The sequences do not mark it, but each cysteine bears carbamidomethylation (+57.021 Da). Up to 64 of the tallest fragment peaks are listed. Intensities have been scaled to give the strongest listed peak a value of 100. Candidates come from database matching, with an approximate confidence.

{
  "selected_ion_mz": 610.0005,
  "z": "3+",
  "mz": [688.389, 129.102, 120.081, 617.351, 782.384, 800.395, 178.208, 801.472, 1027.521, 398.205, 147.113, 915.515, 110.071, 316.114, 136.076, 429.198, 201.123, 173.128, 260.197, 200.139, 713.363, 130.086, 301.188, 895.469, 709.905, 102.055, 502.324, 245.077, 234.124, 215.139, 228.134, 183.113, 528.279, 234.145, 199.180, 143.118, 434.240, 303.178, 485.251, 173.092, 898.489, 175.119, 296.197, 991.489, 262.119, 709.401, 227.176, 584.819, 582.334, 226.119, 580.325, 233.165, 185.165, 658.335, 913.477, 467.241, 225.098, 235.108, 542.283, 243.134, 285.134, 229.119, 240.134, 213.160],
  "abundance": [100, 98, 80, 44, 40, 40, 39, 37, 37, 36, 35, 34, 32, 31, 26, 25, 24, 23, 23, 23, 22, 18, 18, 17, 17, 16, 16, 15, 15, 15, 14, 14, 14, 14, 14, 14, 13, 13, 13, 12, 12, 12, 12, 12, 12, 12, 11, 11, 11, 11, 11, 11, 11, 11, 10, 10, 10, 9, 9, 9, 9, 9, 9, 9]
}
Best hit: LFHSIN[Deamidated]SLNIADELLK (confidence 0.99)
Error: +1.0 ppm
Precursor neutral mass: 1826.980 Da
Peak assignments: 147.113 is y1, 260.197 is y2, 502.324 is y4, 617.351 is y5, 688.389 is y6, 801.472 is y7, 915.515 is y8, 485.251 is b4, 713.363 is b6, 800.395 is b7, 913.477 is b8, 1027.521 is b9, 129.102 is y1-H2O, 130.086 is y1-NH3, 898.489 is y8-NH3, 467.241 is b4-H2O, 234.124 is b4-H2O²⁺, 580.325 is b5-H2O, 782.384 is b7-H2O, 895.469 is b8-H2O, 233.165 is a2, 173.128 is int SI-CO, 183.113 is int SI-H2O, 199.180 is int LL-CO, 200.139 is int LN-CO, 201.123 is int SI, 215.139 is int EL-CO, 225.098 is int HS, 227.176 is int LL, 228.134 is int LN, 229.119 is int IN[Deamidated], 243.134 is int EL, 245.077 is int DE, 285.134 is int FH, 316.114 is int ADE, 429.198 is int IADE, 102.055 is E immonium, 110.071 is H immonium, 120.081 is F immonium

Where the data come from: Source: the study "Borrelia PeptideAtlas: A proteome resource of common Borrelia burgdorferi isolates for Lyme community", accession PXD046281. This sample is of Borreliella burgdorferi origin. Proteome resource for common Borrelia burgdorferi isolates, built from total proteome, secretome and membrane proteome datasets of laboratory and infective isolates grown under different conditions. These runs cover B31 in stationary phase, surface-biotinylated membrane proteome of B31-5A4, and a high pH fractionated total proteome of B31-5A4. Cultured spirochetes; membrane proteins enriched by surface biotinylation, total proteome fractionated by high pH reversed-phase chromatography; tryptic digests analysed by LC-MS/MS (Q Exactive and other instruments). Recorded for this sample: run type: fraction series; strain: B31-5A4; extract: total proteome, high pH reversed-phase fractionation; fraction: fraction 7.